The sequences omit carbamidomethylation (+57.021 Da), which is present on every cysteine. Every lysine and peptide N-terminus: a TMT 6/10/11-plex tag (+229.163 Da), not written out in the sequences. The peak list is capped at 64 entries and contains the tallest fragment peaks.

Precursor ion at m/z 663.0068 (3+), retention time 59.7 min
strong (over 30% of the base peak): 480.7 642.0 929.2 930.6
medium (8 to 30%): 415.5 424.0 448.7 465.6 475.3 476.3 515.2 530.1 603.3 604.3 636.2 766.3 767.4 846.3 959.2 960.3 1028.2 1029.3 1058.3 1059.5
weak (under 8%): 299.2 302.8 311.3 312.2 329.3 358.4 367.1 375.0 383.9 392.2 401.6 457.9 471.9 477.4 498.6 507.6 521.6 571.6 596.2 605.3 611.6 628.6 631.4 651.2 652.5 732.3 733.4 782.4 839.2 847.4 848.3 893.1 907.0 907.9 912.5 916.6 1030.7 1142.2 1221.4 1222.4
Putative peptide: VM[Oxidation]QQNLVYYQYHR
ID confidence: 0.99
Calculated monoisotopic mass: 1985.9985 Da
Cleavages seen: 11 of 12
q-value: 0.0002
Protein match: Cartilage-associated protein (CRTAP, O75718)
Residues: 330-342
Residues the ladder does not order: none
Matched peaks: 480.7: b6 2+, 929.2: y6, 766.3: y5, 846.3: b5, 1028.2: y7, 465.6: y6 2+, 530.1: b7 2+, 1029.3: y7 13C, 603.3: y4, 767.4: y5 13C, 959.2: b6, 515.2: y7 2+, 476.3: b2, 1058.3: b7, 960.3: b6 13C, 475.3: y3, 847.4: b5 13C, 732.3: b4, 907.0: b12 2+, 312.2: y2, 733.4: b4 13C, 477.4: b2 13C, 329.3: b1

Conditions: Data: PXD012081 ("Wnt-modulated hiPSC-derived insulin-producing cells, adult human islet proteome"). Biological source: Homo sapiens. Recorded for this sample: run type: fraction series; material: hiPSC-derived pancreatic endocrine cells and adult pancreatic islets (mixed in TMT pool); extract: basic pH reversed-phase peptide fraction. Proteins were subjected to digestion with trypsin. MS/MS on Orbitrap Fusion, fragmentation by CID. Fragment m/z values are accurate only to about 0.5.